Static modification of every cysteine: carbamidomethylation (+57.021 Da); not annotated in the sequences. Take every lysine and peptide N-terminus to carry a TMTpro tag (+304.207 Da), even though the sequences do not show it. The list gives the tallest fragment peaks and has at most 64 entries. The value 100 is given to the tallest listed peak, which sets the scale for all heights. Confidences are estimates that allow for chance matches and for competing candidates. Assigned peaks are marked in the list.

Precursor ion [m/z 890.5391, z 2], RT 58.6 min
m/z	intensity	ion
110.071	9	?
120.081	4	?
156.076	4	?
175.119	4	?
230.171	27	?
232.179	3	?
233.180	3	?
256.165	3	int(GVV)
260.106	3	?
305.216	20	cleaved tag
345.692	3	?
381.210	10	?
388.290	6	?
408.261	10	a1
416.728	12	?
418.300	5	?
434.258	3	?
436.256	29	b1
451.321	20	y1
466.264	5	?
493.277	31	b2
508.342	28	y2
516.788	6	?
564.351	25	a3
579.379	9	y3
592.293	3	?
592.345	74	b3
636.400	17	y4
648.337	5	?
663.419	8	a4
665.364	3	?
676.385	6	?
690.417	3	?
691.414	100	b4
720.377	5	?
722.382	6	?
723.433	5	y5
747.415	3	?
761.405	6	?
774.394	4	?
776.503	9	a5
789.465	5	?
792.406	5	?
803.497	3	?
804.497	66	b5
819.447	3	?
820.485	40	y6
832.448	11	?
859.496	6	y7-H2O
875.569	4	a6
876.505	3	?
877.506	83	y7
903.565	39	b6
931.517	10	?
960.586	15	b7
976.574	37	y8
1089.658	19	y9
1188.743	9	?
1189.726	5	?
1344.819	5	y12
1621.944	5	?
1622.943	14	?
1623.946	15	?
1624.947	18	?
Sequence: MGVVIVGPSGAGK
How sure: 0.99
Modifications: only the fixed ones | Chemical formula: C67[13C]14H140N16[15N]4O21S | Theoretical neutral mass: 1779.0574 Da | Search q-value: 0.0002 | Protein match: Cytoplasmic dynein 2 heavy chain 1 (DYNC2H1, Q8NCM8) | Residues: 1973-1985 | Observed mass: 1779.064 Da

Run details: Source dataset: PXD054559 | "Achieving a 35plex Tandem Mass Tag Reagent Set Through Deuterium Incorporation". The biological source of the sample is Homo sapiens. The sample: material: cells. Enzyme used for proteolysis: trypsin. Peptide fragmentation: HCD.